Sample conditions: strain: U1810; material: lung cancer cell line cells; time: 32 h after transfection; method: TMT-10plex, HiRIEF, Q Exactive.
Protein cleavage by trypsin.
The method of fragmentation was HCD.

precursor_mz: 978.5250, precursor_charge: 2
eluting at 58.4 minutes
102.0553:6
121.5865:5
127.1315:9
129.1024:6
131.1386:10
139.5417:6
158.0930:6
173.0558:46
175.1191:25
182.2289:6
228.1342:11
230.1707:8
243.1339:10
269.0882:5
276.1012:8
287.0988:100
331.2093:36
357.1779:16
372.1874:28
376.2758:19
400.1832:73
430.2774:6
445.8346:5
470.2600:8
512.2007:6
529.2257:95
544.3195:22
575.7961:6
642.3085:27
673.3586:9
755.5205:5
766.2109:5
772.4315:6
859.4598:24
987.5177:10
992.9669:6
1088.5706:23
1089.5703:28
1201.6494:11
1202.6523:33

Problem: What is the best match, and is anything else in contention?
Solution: [Carbamyl]-ENLELILTQSVENVGVR
Confidence: near certain

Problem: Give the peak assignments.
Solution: 287.0988: b2, 529.2257: b4, 400.1832: b3, 173.0558: b1, 331.2093: y3, 372.1874: a3, 1089.5703: y10 M+1, 642.3085: b5, 175.1191: y1, 859.4598: y8, 1088.5706: y10, 544.3195: y5, 357.1779: int(NLE), 228.1342: int(NL), 1201.6494: y11, 243.1339: int(LE), 987.5177: y9, 673.3586: y6, 470.2600: int(NLEL), 158.0930: y1-NH3, 102.0553: Imm-E, 430.2774: y4, 772.4315: y7, 512.2007: b4-NH3, 269.0882: b2-H2O

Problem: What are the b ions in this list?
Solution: b1, b2, b3, b4 and b5.

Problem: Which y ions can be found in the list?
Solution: y1, y3, y4, y5, y6, y7, y8, y9, y10 and y11.